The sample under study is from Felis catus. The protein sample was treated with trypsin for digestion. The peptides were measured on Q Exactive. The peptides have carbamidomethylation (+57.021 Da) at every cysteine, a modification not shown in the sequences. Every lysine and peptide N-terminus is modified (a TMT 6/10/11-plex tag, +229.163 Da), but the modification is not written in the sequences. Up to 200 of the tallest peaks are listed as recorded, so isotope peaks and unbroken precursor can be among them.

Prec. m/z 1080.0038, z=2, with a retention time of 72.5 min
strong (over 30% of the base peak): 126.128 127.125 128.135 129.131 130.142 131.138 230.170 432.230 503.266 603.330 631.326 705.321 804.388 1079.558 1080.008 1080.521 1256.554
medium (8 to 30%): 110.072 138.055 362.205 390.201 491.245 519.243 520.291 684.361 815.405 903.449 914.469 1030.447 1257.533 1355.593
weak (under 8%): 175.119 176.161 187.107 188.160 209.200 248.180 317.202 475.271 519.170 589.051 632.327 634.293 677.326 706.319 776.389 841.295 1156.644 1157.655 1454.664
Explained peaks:
mz,ion
175.119,y1
684.361,y6
1030.447,y9
1256.554,y11
1454.664,y13
390.201,b1
519.243,b2
705.321,b3
804.388,b4
903.449,b5
362.205,a1
491.245,a2
677.326,a3
1080.008,p++
110.072,H immonium
230.170,intact tag
126.128,reporter ion
127.125,reporter ion
128.135,reporter ion
129.131,reporter ion
130.142,reporter ion
131.138,reporter ion
706.319,b3 isotope
First choice: CEWVVPEGCEHMLAGR - 0.99
Modifications: only the fixed ones
Elemental formula: C89[13C]4H144N25[15N]O27S3
Theoretical neutral mass: 2157.9961 Da
Precursor error: -1.4 ppm
Bond coverage: 8 of 15
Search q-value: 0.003
Source protein: Sushi domain-containing protein (A0ABI7W889)